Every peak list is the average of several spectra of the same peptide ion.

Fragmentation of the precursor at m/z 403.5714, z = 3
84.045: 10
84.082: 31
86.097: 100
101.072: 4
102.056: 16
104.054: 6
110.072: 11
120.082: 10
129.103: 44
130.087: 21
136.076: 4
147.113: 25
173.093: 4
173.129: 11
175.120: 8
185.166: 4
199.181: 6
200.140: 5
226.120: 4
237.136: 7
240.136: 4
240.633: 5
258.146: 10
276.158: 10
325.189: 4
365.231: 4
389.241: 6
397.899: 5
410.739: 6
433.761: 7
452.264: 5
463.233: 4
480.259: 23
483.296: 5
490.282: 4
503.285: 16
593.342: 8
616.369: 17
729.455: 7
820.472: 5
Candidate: N(+0.98)KVHIINLEK (confident)
Modifications: deamidation on N1
Source protein: Small ribosomal subunit protein uS2 (rpsB, P0A7V0)
Organism: Escherichia coli
Residues whose order the peaks leave open: N1-K2
Annotation: 147.113: y1; 276.158: y2; 389.241: y3; 503.285: y4; 616.369: y5; 729.455: y6; 365.231: y6^2; 433.761: y7^2; 483.296: y8^2; 480.259: b4; 240.633: b4^2; 593.342: b5; 820.472: b7; 410.739: b7^2; 129.103: y1-H2O; 130.087: y1-NH3; 258.146: y2-H2O; 226.120: b2-H2O; 325.189: b3-H2O; 463.233: b4-NH3; 452.264: a4; 397.899: prec-NH3^3; 237.136: internal VH; 84.045: imm(E-H2O); 84.082: imm(K-NH3); 86.097: imm(L/I); 102.056: imm(E); 110.072: imm(H)

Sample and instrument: The sample originates from Escherichia coli. Fragmentation type: HCD.